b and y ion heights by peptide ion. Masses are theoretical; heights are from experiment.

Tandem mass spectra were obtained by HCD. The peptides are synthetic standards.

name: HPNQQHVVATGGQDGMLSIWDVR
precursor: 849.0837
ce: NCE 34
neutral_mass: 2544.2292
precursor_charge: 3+
m_z: [175.12, 235.12, 274.19, 371.67, 389.21, 421.21, 470.74, 506.26, 575.29, 605.28, 688.38, 735.35, 742.34, 775.41, 841.41, 888.49, 940.47, 1011.51, 1019.53, 1076.56, 1191.58, 1433.68, 1534.73, 1605.77, 1704.84]
ab: [69, 40, 100, 95, 8, 66, 33, 14, 11, 44, 14, 12, 39, 62, 17, 36, 14, 12, 13, 55, 34, 35, 20, 22, 15]
assignment: ["y1", "b2", "y2", "b6(2+)", "y3", "b7(2+)", "b8(2+)", "b9(2+)", "y4", "b5", "y5", "b14(2+)", "b6", "y6", "b7", "y7", "b8", "b9", "y8", "y9", "y10", "y13", "y14", "y15", "y16"]

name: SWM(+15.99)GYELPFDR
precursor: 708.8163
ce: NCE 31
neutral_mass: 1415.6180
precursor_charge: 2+
m_z: [175.12, 274.12, 290.15, 421.15, 437.21, 478.18, 534.27, 641.24, 647.35, 665.30, 776.39, 883.37, 939.46, 996.48, 1127.49, 1143.51, 1242.51]
ab: [88, 59, 3, 19, 5, 6, 86, 1, 43, 11, 31, 1, 22, 100, 2, 26, 1]
assignment: ["y1", "b2", "y2", "b3", "y3", "b4", "y4", "b5", "y5", "y10(2+)", "y6", "b7", "y7", "y8", "b9", "y9", "b10"]

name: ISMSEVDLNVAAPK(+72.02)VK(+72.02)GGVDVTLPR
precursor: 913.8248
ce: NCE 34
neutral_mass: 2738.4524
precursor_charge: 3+
m_z: [175.12, 201.12, 272.17, 385.26, 486.30, 548.24, 585.37, 647.31, 700.40, 755.44, 762.33, 799.47, 856.49, 875.42, 913.51, 989.46, 1088.53, 1113.63, 1159.57, 1212.69, 1412.81, 1509.86, 1580.90, 1651.94]
ab: [25, 7, 49, 25, 14, 6, 36, 4, 19, 48, 13, 6, 27, 3, 100, 11, 8, 67, 4, 52, 9, 44, 5, 3]
assignment: ["y1", "b2", "y2", "y3", "y4", "b5", "y5", "b6", "y6", "y13(2+)", "b7", "y7", "y8", "b8", "y9", "b9", "b10", "y10", "b11", "y11", "y12", "y13", "y14", "y15"]

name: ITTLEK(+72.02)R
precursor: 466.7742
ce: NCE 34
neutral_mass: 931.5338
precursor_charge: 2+
m_z: [175.12, 215.14, 309.18, 316.19, 375.24, 379.72, 504.28, 617.36, 718.41, 819.46]
ab: [33, 19, 2, 1, 32, 2, 36, 32, 100, 64]
assignment: ["y1", "b2", "y4(2+)", "b3", "y2", "b6(2+)", "y3", "y4", "y5", "y6"]

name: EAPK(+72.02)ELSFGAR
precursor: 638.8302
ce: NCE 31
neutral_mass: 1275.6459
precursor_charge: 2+
m_z: [175.12, 201.09, 246.16, 303.18, 414.21, 450.25, 490.26, 498.26, 516.26, 537.28, 538.79, 574.31, 627.30, 650.36, 779.40, 979.52, 1031.50, 1076.57]
ab: [14, 11, 1, 6, 1, 5, 4, 1, 1, 22, 100, 2, 1, 13, 33, 13, 1, 16]
assignment: ["y1", "b2", "y2", "y3", "b7(2+)", "y4", "y8(2+)", "b4", "b9(2+)", "y5", "y9(2+)", "y10(2+)", "b5", "y6", "y7", "y8", "b9", "y9"]

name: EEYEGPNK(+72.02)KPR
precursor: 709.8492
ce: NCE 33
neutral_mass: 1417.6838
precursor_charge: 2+
m_z: [175.12, 259.09, 272.17, 357.72, 400.27, 406.24, 422.16, 434.75, 499.27, 510.22, 551.20, 580.81, 600.38, 608.22, 645.33, 714.43, 811.48, 819.32, 868.50, 997.54, 1019.43, 1147.53, 1160.61, 1244.58, 1289.65]
ab: [6, 41, 43, 1, 17, 13, 8, 37, 9, 1, 2, 24, 9, 1, 5, 8, 40, 1, 100, 40, 1, 1, 25, 1, 1]
assignment: ["y1", "b2", "y2", "y5(2+)", "y3", "y6(2+)", "b3", "y7(2+)", "y8(2+)", "b8(2+)", "b4", "y9(2+)", "y4", "b5", "y10(2+)", "y5", "y6", "b7", "y7", "y8", "b8", "b9", "y9", "b10", "y10"]

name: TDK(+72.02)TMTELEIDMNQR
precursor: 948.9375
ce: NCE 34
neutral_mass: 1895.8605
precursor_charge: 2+
m_z: [175.12, 217.08, 303.18, 417.22, 518.25, 548.26, 649.29, 663.29, 776.37, 905.41, 1018.50, 1147.54, 1248.59, 1349.61, 1379.63, 1480.65, 1480.68]
ab: [43, 7, 14, 70, 21, 85, 7, 52, 52, 71, 79, 58, 100, 16, 61, 52, 52]
assignment: ["y1", "b2", "y2", "y3", "b4", "y4", "b5", "y5", "y6", "y7", "y8", "y9", "y10", "b11", "y11", "b12", "y12"]

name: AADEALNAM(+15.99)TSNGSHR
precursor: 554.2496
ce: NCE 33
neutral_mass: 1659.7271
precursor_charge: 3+
m_z: [143.08, 175.12, 258.11, 570.27, 602.28, 657.31, 758.35, 976.43]
ab: [77, 39, 42, 42, 52, 65, 100, 65]
assignment: ["b2", "y1", "b3", "y5", "y11(2+)", "y6", "y7", "y9"]

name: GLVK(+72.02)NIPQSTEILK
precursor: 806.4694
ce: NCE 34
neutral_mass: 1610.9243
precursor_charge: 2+
m_z: [147.11, 171.11, 260.20, 270.18, 373.28, 458.26, 470.30, 502.32, 584.34, 603.37, 671.88, 690.40, 697.42, 818.46, 915.51, 1028.60, 1142.64, 1342.76, 1441.83]
ab: [7, 10, 6, 7, 3, 1, 6, 4, 3, 2, 1, 7, 7, 2, 100, 14, 18, 10, 1]
assignment: ["y1", "b2", "y2", "b3", "y3", "y8(2+)", "b4", "y4", "b5", "y5", "y11(2+)", "y6", "b6", "y7", "y8", "y9", "y10", "y11", "y12"]

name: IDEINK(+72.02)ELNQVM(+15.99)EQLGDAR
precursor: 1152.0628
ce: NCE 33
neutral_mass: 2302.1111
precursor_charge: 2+
m_z: [175.12, 229.12, 246.16, 358.16, 361.18, 418.20, 471.24, 531.29, 585.29, 659.35, 785.40, 788.39, 914.45, 935.43, 1027.53, 1034.49, 1162.55, 1269.63, 1276.59, 1389.68, 1518.72, 1718.84, 1832.88]
ab: [21, 39, 100, 62, 10, 41, 7, 27, 10, 22, 10, 24, 9, 33, 6, 19, 18, 4, 33, 25, 18, 4, 6]
assignment: ["y1", "b2", "y2", "b3", "y3", "y4", "b4", "y5", "b5", "y6", "b6", "y7", "b7", "y8", "b8", "y9", "y10", "b10", "y11", "y12", "y13", "y14", "y15"]

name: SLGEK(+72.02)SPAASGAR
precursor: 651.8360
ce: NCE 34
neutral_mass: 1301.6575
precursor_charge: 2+
m_z: [175.12, 201.12, 246.16, 258.14, 303.18, 315.17, 387.19, 390.21, 461.25, 532.28, 587.30, 629.34, 716.37, 916.48, 1045.53, 1102.55]
ab: [52, 48, 4, 47, 3, 12, 80, 11, 5, 5, 14, 100, 82, 41, 5, 65]
assignment: ["y1", "b2", "y2", "b3", "y3", "y7(2+)", "b4", "y4", "y5", "y6", "b5", "y7", "y8", "y9", "y10", "y11"]

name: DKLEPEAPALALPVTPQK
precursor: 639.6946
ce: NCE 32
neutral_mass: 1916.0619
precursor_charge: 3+
m_z: [138.09, 147.11, 275.17, 335.20, 357.21, 372.22, 427.26, 440.72, 473.27, 476.24, 486.26, 519.32, 568.30, 572.34, 669.39, 782.48, 783.39, 853.51, 951.48, 966.60, 1064.56, 1134.69, 1135.60, 1248.68]
ab: [1, 65, 4, 29, 5, 65, 12, 23, 20, 9, 23, 2, 7, 8, 100, 17, 14, 6, 26, 3, 15, 2, 31, 4]
assignment: ["y2(2+)", "y1", "y2", "y6(2+)", "b3", "y3", "y8(2+)", "b8(2+)", "y4", "b9(2+)", "b4", "y10(2+)", "b11(2+)", "y5", "y6", "y7", "b7", "y8", "b9", "y9", "b10", "y11", "b11", "b12"]

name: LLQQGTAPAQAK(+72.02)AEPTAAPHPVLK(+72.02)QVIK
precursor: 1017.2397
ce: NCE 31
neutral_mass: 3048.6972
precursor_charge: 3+
m_z: [147.11, 227.18, 260.20, 355.23, 359.27, 483.29, 487.32, 540.31, 615.88, 641.36, 686.92, 687.44, 712.40, 740.39, 785.97, 850.49, 880.49, 996.65, 1008.55, 1021.59, 1076.06, 1079.58, 1085.62, 1121.13, 1133.70, 1169.66, 1205.18, 1230.76, 1255.70, 1284.21, 1301.79, 1348.24, 1372.83, 1395.76, 1473.88, 1570.93, 1699.97, 1771.01]
ab: [38, 17, 8, 28, 16, 8, 15, 14, 7, 12, 10, 18, 14, 2, 31, 4, 4, 12, 20, 9, 12, 11, 10, 12, 10, 100, 12, 42, 2, 54, 21, 7, 11, 12, 2, 31, 10, 4]
assignment: ["y1", "b2", "y2", "b3", "y3", "b4", "y4", "b5", "y10(2+)", "b6", "y12(2+)", "y5", "b7", "b14(2+)", "y14(2+)", "y15(2+)", "b9", "y8", "b10", "y18(2+)", "b21(2+)", "b11", "y19(2+)", "y20(2+)", "y9", "y21(2+)", "y22(2+)", "y10", "y23(2+)", "y24(2+)", "y11", "y25(2+)", "y12", "b26(2+)", "y13", "y14", "y15", "y16"]